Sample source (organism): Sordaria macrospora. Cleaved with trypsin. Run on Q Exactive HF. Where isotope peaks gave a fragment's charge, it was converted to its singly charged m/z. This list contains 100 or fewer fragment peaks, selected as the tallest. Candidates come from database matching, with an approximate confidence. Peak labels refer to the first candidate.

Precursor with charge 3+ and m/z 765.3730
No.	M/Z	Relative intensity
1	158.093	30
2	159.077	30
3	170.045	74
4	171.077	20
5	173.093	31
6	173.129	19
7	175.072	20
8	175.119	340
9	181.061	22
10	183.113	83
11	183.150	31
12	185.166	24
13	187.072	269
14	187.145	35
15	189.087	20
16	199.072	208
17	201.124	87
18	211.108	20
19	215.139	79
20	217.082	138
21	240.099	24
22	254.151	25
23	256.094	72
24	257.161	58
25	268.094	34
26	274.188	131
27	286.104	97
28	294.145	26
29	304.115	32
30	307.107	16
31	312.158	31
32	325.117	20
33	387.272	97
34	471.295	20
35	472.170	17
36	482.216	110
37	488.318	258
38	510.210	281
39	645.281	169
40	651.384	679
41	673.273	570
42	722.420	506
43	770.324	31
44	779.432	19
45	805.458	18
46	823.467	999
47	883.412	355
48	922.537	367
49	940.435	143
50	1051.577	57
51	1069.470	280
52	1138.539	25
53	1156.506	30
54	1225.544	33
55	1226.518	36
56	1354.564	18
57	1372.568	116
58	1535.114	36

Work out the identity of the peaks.
y1 +R = 175.12, y2 +V = 274.19, y3 +L = 387.27, y4 +T = 488.32, y5 +Y = 651.38, y6 +A = 722.42, y7 +T = 823.47, y8 +V = 922.54, y9 +E = 1051.58, b4 = 510.21, b5 +Y = 673.27, b6 +P = 770.32, b7 +L = 883.41, b8 +G = 940.44, b9 +E = 1069.47, b10 +S = 1156.51, y1-NH3 = 158.09, y2-NH3 = 257.16, y4-NH3 = 471.30, y7-H2O = 805.46, b11-NH3 = 1226.52, b12-H2O = 1354.56, a4 = 482.22, a5 = 645.28, int GE-CO = 159.08, int TA = 173.09, int VT-CO = 173.13, int SS = 175.07, int VT-H2O = 183.11, int GE = 187.07, int TL-CO = 187.15, int ES-CO = 189.09, int ES-H2O = 199.07, int VT = 201.12, int TL = 215.14, int ES = 217.08, int ESS-H2O = 286.10, int ESS = 304.12

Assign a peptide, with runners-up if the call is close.
* [Gln->pyro-Glu]-QNFHYPLGESSEVTAYTLVR (99%)

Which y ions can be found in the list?
y1, y2, y3, y4, y5, y6, y7, y8 and y9.

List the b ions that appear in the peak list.
b4, b5, b6, b7, b8, b9 and b10.